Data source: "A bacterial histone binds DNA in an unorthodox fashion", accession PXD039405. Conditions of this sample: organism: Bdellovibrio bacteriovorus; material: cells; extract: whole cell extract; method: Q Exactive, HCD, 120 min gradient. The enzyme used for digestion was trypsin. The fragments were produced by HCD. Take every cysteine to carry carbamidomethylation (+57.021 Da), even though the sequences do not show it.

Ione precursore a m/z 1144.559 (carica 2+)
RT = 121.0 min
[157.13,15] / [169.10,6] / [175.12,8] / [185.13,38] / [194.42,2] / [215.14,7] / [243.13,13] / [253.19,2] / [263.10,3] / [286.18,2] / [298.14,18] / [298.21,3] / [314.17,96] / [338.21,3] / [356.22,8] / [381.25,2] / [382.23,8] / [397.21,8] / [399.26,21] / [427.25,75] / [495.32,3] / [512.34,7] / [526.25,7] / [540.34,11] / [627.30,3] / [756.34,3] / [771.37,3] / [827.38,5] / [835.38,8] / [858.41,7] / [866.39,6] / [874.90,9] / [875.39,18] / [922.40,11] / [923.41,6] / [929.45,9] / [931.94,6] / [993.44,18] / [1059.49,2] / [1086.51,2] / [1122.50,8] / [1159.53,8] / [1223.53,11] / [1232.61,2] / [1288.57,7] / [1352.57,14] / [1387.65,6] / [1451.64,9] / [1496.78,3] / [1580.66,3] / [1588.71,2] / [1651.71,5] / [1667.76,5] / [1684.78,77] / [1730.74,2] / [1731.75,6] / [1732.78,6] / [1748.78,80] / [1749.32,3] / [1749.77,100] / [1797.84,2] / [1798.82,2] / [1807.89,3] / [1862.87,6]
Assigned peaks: 1749.77 -> y16 isotope; 314.17 -> b3; 1748.78 -> y16; 1684.78 -> y16-CH4SO; 427.25 -> b4; 185.13 -> b2; 399.26 -> a4; 298.14 -> internal PAE; 993.44 -> y9; 157.13 -> a2; 1352.57 -> y12; 243.13 -> internal LE; 1223.53 -> y11; 540.34 -> b5; 922.40 -> y8; 874.90 -> y16++; 1451.64 -> y13; 929.45 -> y9-CH4SO; 1122.50 -> y10; 175.12 -> y1; 835.38 -> y7; 356.22 -> internal LEI; 1159.53 -> y11-CH4SO; 397.21 -> internal PAEV; 526.25 -> internal PAEVE; 512.34 -> a5; 1288.57 -> y12-CH4SO; 858.41 -> y8-CH4SO; 215.14 -> internal LE-CO; 1387.65 -> y13-CH4SO; 169.10 -> internal PA; 1731.75 -> y16-NH3; 1651.71 -> y15; 771.37 -> y7-CH4SO; 338.21 -> internal LEI-H2O; 627.30 -> internal PAEVET; 286.18 -> a3; 1730.74 -> y16-H2O
Suggested sequence: ALEIIPAEVETEASGNM[Oxidation]NLDR
Reliability: 99%
Molecular formula: C95H158N26O37S
Calculated mass: 2287.1002 Da
Explained intensity: 87%
Source protein: Probable nicotinate-nucleotide pyrophosphorylase [carboxylating] (nadC, Q6MJL3)
Species: Bdellovibrio bacteriovorus
Precursor neutral mass: 2287.103 Da
Order taken from the database: A1-L2, A7-E8, G15-D20